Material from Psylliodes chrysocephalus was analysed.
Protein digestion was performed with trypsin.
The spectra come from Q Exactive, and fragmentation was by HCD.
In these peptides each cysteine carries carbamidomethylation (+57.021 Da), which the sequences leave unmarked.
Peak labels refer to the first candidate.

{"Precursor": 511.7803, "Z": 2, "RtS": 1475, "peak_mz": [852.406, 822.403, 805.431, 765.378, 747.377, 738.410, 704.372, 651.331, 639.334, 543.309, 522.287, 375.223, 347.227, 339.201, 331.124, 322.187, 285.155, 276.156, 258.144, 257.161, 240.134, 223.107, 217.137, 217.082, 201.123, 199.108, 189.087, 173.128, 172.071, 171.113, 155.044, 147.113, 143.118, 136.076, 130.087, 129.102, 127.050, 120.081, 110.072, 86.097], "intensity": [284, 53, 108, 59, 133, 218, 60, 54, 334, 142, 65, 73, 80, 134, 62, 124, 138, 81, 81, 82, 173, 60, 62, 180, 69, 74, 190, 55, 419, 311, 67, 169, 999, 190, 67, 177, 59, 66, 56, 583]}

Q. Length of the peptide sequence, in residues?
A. Peptide length = 9 residues.

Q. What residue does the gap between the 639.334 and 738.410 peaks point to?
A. The gap is 99.076, which matches valine (V), residue mass 99.068.

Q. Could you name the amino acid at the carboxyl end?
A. Lysine [K].

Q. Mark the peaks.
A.
immonium L/I 86.10
y1-H2O 129.10
y1-NH3 130.09
immonium Y 136.08
y1 147.11
b2-NH3 155.04
b2 172.07
a3 257.16
b3 285.16
y3 347.23
y5 639.33
y6 738.41

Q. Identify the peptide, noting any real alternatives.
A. {"GNIVYETVK": 0.99}
Probably mixed in: GISNEFVEK, charge 2, m/z 511.76; its peaks: b2 171.11, b3 258.14, y2 276.16, y3 375.22, y5 651.33, y6 765.38, y7 852.41